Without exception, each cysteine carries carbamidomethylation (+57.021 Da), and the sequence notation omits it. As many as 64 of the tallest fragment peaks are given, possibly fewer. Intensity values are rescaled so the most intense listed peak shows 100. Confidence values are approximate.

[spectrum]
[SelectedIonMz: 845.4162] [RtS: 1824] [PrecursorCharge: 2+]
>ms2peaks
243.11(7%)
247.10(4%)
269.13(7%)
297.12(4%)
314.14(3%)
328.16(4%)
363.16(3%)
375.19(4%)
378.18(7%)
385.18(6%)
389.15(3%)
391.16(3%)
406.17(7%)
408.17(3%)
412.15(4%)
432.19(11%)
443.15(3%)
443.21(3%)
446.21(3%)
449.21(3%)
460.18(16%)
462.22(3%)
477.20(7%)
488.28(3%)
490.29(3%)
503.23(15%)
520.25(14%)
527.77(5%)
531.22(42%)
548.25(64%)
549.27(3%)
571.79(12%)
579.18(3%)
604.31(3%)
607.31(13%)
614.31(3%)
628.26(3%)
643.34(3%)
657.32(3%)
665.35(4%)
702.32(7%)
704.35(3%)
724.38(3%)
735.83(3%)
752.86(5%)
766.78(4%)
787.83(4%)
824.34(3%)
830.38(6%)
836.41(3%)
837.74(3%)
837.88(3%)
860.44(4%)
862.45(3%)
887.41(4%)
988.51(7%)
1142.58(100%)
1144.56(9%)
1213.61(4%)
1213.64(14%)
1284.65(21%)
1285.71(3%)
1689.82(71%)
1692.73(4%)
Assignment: NAGYAAPGQGSLDLEAR [0.99]
PTMs: none
Calculated mass: 1688.8118 Da
Precursor error: +3.6 ppm
Matched intensity: 70%
Cleavages seen: 10 of 16
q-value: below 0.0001
Protein: Uncharacterized protein (CCNA_01260, A0A0H3C639)
Precursor neutral mass: 1688.818 Da
Order not fixed by the main ion series: N1-A2, P7-G8, S11-D13, E15-R17
Fragment annotation: b3 = 243.11 | y3 = 375.19 | a4 = 378.18 | b4-NH3 = 389.15 | b4 = 406.17 | a5 = 449.21 | b5-NH3 = 460.18 | b5 = 477.20 | y4 = 488.28 | b6-NH3 = 531.22 | b6 = 548.25 | y11++ = 571.79 | y12++ = 607.31 | b8 = 702.32 | y14++ = 724.38 | y15++ = 752.86 | b9 = 830.38 | precursor-H2O++ = 836.41 | y8 = 860.44 | b10 = 887.41 | y9 = 988.51 | y11 = 1142.58 | y12 = 1213.61 | y13 = 1284.65 | precursor = 1689.82

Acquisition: Taxonomy: Caulobacter vibrioides NA1000. Recorded for this sample: strain: NA1000; medium: PYE. Peptides were generated by digestion with trypsin. The measurements were made on timsTOF Pro.